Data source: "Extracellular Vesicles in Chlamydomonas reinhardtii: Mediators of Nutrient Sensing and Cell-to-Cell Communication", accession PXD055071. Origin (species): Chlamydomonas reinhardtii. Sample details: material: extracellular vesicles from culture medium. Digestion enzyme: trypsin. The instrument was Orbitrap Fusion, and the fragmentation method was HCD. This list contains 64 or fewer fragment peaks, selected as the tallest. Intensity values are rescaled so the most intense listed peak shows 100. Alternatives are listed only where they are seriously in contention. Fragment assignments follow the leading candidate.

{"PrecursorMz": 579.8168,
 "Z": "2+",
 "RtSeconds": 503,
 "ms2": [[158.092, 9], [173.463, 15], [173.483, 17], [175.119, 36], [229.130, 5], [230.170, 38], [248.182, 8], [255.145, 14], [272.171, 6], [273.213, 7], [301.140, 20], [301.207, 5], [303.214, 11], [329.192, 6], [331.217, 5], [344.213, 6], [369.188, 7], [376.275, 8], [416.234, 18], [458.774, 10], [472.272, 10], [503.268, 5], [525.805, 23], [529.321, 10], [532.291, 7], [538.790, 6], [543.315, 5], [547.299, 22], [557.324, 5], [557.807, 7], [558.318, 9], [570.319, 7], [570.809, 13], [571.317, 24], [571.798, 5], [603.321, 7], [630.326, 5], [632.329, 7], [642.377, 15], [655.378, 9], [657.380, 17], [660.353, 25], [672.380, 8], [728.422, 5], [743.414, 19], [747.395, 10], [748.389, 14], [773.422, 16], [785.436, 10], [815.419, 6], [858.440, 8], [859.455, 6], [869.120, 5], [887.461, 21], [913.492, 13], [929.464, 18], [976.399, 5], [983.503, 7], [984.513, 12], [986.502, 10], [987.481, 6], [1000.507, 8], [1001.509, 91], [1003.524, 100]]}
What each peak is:
- y(1)-NH3, 158.092
- y(1), 175.119
- intact tag, 230.170
- y(2)-NH3, 255.145
- y(2), 272.171
- b(1), 344.213
- y(3)-NH3, 369.188
- b(2), 472.272
- p-H2O^2, 570.809
- b(4), 642.377
- b(5), 773.422
- y(7), 815.419
- b(6), 887.461
- b(7), 984.513
Sequences that fit:
1. [+229.1629]-NQVAMNPR - 95%
Theoretical neutral mass: 1157.6178 Da
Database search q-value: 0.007